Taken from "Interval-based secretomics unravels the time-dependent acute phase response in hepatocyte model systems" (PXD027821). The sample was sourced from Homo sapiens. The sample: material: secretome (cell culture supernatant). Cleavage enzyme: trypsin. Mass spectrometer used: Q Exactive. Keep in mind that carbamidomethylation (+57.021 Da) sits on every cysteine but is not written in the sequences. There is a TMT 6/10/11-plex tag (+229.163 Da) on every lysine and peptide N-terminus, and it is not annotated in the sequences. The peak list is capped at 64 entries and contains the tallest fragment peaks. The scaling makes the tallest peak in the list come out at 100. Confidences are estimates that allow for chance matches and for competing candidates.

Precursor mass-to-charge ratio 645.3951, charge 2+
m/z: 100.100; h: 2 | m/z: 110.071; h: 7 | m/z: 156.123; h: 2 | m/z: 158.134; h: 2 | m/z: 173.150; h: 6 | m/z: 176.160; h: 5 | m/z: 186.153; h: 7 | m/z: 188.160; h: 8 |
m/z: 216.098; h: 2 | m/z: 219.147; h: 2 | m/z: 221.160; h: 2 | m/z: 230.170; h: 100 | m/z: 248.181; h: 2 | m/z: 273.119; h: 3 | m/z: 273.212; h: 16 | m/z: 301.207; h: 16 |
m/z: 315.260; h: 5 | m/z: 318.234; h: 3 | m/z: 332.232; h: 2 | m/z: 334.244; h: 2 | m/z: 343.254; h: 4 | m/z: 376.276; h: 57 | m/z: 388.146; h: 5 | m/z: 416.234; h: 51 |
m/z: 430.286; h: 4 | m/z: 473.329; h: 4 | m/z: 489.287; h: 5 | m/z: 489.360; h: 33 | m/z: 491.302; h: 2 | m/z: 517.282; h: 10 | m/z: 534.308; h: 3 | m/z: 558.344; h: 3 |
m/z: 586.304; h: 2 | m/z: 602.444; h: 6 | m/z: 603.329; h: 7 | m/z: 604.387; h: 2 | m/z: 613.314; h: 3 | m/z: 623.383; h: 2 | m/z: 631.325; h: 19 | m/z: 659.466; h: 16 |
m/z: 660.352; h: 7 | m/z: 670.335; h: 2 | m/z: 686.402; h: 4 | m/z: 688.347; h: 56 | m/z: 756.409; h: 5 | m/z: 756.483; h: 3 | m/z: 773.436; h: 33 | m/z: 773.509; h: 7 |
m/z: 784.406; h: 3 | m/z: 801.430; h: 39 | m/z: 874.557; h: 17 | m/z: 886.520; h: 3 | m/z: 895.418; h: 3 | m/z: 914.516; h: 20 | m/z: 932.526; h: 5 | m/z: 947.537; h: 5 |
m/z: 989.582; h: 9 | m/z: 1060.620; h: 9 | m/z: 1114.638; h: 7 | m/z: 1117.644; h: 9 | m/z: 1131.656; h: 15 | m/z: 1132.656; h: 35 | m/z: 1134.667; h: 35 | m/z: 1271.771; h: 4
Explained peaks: y1 at 376.276, y2 at 489.360, y3 at 602.444, y4 at 659.466, y5 at 773.509, y6 at 874.557, y7 at 989.582, b1 at 301.207, b2 at 416.234, b3 at 517.282, b4 at 631.325, b5 at 688.347, b6 at 801.430, b7 at 914.516, y5-NH3 at 756.483, b4-H2O at 613.314, b5-H2O at 670.335, b6-NH3 at 784.406, a1 at 273.212, a3 at 489.287, a4 at 603.329, a5 at 660.352, a6 at 773.436, a7 at 886.520, int(TN) at 216.098, int(TNG) at 273.119, int(DTNG) at 388.146, intact tag at 230.170
Peptide matches:
1. ADTNGIIK - 99%
Elemental formula: C51[13C]8H102N12[15N]2O17
Precursor error: +0.0 ppm
Explained intensity: 71%
Backbone bonds with an ion: 7 of 7
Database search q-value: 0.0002
Source protein: ATP-dependent RNA helicase DDX19A (DDX19A, Q9NUU7)
Observed mass: 1288.776 Da
Residues the ladder does not order: none